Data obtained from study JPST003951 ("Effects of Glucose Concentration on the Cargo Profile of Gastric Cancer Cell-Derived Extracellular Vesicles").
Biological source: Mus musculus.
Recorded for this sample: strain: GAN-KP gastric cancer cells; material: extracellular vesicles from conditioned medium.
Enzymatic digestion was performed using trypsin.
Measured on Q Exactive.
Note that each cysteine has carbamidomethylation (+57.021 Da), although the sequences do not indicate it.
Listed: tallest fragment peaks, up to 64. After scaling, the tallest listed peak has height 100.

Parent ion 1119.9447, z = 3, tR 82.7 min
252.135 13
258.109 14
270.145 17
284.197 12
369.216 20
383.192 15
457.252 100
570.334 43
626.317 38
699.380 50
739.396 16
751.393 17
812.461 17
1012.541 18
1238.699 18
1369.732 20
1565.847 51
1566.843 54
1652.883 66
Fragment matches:
- y4, 457.252
- y5 +L, 570.334
- y6 +E, 699.380
- y7 +I, 812.461
- y11, 1238.699
- y12 +M, 1369.732
- y14 +PV, 1565.847
- y15 +S, 1652.883
- b4-18, 383.192
- b8-18, 751.393
- ATP-18 internal, 252.135
- EQ internal, 258.109
- ATP internal, 270.145
- VATP internal, 369.216
- PTGLEQ internal, 626.317
- y14 iso1, 1566.843
Match: EVATPATVVPTGLEQLVSPVMNLQAIELPGQR (90%)
Modifications: none
Chemical formula: C148H249N39O47S
Theoretical neutral mass: 3356.8014 Da
Matched intensity: 92%
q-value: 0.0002
From protein: Collagen alpha-1(VII) chain (Col7a1, Q63870)
Residues: 493-524
Organism: Mus musculus
Neutral mass: 3356.812 Da
Order not fixed by the main ion series: E1-V17, P19-V20, N22-A25, P29-R32